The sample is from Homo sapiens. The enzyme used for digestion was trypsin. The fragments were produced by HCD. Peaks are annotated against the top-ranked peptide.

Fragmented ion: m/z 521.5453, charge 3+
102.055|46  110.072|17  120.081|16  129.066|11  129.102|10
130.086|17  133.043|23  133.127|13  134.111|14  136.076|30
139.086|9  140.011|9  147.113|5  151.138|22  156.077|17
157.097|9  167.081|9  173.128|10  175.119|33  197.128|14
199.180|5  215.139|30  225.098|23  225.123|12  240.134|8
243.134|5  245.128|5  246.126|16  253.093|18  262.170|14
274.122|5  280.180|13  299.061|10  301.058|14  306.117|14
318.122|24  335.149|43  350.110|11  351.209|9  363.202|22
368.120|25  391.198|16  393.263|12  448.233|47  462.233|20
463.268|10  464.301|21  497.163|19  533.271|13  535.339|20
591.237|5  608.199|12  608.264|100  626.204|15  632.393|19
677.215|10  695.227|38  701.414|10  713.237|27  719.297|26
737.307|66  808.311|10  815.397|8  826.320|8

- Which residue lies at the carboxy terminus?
  R = arginine.

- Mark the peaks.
  * 102.055 = E immonium
* 110.072 = H immonium
* 133.043 = C(cam) immonium
* 175.119 = y1
* 215.139 = LE-CO internal
* 225.098 = a2
* 225.123 = LE-H2O internal
* 243.134 = LE internal
* 246.126 = C[+57.0215]L-CO internal
* 253.093 = b2
* 274.122 = C[+57.0215]L internal
* 318.122 = y2-NH3
* 335.149 = y2
* 350.110 = b3-H2O
* 368.120 = b3
* 448.233 = y3
* 497.163 = b4
* 591.237 = y4-NH3
* 608.199 = b5-H2O
* 608.264 = y4
* 626.204 = b5
* 695.227 = b6-H2O
* 713.237 = b6
* 719.297 = y5-H2O
* 737.307 = y5
* 808.311 = b7-H2O
* 826.320 = b7

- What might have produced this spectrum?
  {"N[+0.9840]HDEESLEC[+57.0215]LC[+57.0215]R": "99%"}